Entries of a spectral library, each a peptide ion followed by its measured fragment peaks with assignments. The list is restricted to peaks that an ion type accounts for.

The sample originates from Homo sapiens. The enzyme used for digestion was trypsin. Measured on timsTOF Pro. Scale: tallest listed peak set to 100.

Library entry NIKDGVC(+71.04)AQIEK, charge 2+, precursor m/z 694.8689
389.241 (Intensität 32) y3
471.254 (Intensität 14) b4
572.790 (Intensität 7) y10-NH3++
581.301 (Intensität 100) y10++
588.337 (Intensität 12) y5
627.351 (Intensität 21) b6
637.847 (Intensität 8) y11++
685.856 (Intensität 8) p-H2O++
686.350 (Intensität 21) p-NH3++
762.383 (Intensität 44) y6
801.397 (Intensität 13) b7
918.472 (Intensität 51) y8
1000.499 (Intensität 14) b9
1015.490 (Intensität 20) y9-H2O
1033.495 (Intensität 74) y9
1161.597 (Intensität 36) y10
1162.593 (Intensität 45) y10 isotope
P(correct): 99%

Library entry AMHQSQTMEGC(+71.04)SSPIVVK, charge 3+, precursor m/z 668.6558
340.143 (Intensität 7) b3
345.254 (Intensität 13) y3
392.675 (Intensität 17) b7++
468.208 (Intensität 7) b4
481.220 (Intensität 6) internal-HQSQ
522.723 (Intensität 5) b9++
537.233 (Intensität 10) b5-H2O
542.227 (Intensität 8) b10-H2O++
555.235 (Intensität 18) b5
555.390 (Intensität 32) y5
629.253 (Intensität 11) b11-H2O++
642.417 (Intensität 29) y6
665.281 (Intensität 10) b6-H2O
683.296 (Intensität 18) b6
729.449 (Intensität 100) y7
766.334 (Intensität 50) b7-H2O
767.315 (Intensität 6) b7-NH3
784.345 (Intensität 47) b7
830.342 (Intensität 5) b15++
887.390 (Intensität 13) a8
897.376 (Intensität 17) b8-H2O
903.498 (Intensität 29) y8
915.378 (Intensität 20) b8
960.521 (Intensität 44) y9
961.523 (Intensität 46) y9 isotope
1044.421 (Intensität 17) b9
1089.565 (Intensität 35) y10
1101.449 (Intensität 6) b10
P(correct): 99%

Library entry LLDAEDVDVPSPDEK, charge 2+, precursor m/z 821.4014
227.178 (Intensität 5) b2
316.115 (Intensität 6) internal-DAE
330.131 (Intensität 8) internal-DVD
342.204 (Intensität 15) b3
413.243 (Intensität 17) b4
488.236 (Intensität 30) y4
514.285 (Intensität 6) a5
526.212 (Intensität 4) internal-PSPDE
542.288 (Intensität 9) b5
575.269 (Intensität 6) y5
654.320 (Intensität 12) y6-H2O
657.308 (Intensität 13) b6
672.321 (Intensität 100) y6
708.320 (Intensität 4) y13++
756.381 (Intensität 11) b7
771.391 (Intensität 14) y7
812.893 (Intensität 6) p-NH3++
871.402 (Intensität 19) b8
886.412 (Intensität 36) y8
970.477 (Intensität 20) b9
1100.510 (Intensität 22) y10
1229.550 (Intensität 17) y11
1300.595 (Intensität 6) y12
1415.610 (Intensität 14) y13
P(correct): 99%